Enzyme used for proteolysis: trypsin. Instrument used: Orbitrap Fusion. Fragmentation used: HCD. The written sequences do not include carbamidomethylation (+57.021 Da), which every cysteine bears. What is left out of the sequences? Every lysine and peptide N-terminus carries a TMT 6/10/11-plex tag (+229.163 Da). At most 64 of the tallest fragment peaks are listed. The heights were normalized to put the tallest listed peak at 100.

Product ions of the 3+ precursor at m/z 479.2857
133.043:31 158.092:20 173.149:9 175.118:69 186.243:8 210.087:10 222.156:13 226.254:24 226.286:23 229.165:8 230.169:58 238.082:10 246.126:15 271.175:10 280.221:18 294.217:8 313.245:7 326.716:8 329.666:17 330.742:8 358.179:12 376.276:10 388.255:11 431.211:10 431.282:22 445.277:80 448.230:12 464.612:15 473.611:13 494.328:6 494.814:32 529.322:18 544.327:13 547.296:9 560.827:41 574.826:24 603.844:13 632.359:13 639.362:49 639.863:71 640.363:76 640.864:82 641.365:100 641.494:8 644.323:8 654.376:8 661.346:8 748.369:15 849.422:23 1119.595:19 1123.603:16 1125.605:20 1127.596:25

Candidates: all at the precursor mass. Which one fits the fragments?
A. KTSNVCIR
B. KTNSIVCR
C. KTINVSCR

Option: A; peptide: KTSNVCIR.

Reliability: 99%
Peak identities: 445.277 (b4²⁺); 175.118 (y1); 230.169 (cleaved tag); 494.814 (b5²⁺); 133.043 (imm. C(cam)); 574.826 (b6²⁺); 849.422 (y7); 158.092 (y1-NH3); 748.369 (y6); 473.611 (precursor-NH3³⁺); 448.230 (y3); 388.255 (b3²⁺); 431.211 (y3-NH3); 271.175 (y2-NH3); 547.296 (y4); 661.346 (y5); 294.217 (b1²⁺); 644.323 (y5-NH3)